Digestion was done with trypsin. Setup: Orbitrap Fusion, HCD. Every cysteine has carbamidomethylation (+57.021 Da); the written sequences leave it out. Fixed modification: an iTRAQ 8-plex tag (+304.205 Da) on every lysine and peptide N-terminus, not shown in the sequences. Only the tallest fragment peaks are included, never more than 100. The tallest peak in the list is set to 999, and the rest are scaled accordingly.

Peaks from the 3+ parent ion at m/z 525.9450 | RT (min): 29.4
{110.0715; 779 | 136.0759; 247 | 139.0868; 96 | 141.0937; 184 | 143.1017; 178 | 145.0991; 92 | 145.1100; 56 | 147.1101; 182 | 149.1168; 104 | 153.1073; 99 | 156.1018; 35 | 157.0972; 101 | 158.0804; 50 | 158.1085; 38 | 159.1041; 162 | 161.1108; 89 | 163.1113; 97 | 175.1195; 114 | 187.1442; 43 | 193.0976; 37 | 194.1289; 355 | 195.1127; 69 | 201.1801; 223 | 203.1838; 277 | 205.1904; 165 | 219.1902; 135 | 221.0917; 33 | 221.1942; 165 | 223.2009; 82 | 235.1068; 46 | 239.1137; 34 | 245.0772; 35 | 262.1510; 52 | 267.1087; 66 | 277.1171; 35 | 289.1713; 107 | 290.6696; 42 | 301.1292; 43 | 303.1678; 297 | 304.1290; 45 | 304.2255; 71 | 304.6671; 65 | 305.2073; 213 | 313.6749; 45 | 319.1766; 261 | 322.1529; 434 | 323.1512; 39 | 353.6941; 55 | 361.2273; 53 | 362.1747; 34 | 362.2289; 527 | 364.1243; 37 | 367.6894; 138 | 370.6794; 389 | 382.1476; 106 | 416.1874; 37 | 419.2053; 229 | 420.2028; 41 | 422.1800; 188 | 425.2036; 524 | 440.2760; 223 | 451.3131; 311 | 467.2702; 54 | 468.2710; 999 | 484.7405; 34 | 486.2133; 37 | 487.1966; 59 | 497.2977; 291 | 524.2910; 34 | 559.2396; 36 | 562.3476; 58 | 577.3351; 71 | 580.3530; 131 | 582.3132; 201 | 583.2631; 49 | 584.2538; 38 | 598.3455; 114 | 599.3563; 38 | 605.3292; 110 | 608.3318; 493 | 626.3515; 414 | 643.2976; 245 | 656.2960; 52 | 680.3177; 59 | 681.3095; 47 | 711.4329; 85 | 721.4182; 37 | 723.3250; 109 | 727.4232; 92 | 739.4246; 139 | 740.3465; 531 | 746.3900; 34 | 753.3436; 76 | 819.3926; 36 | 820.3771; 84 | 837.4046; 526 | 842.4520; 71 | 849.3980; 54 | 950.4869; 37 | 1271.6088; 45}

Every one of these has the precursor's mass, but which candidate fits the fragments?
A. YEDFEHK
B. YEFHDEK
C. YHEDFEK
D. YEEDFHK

The answer is C, YHEDFEK. The matched b and y ions number 2 for A, 3 for B, 10 for C and 2 for D.

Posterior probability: 0.99
Explained peaks: 468.27 is b1, 110.07 is imm. H, 425.20 is b4++, 451.31 is y1, 303.17 is b2++, 136.08 is imm. Y, 440.28 is a1, 305.21 is cleaved tag, 367.69 is b3++, 580.35 is y2, 605.33 is b2, 727.42 is y3, 577.34 is a2, 842.45 is y4, 562.35 is y2-H2O, 849.40 is b4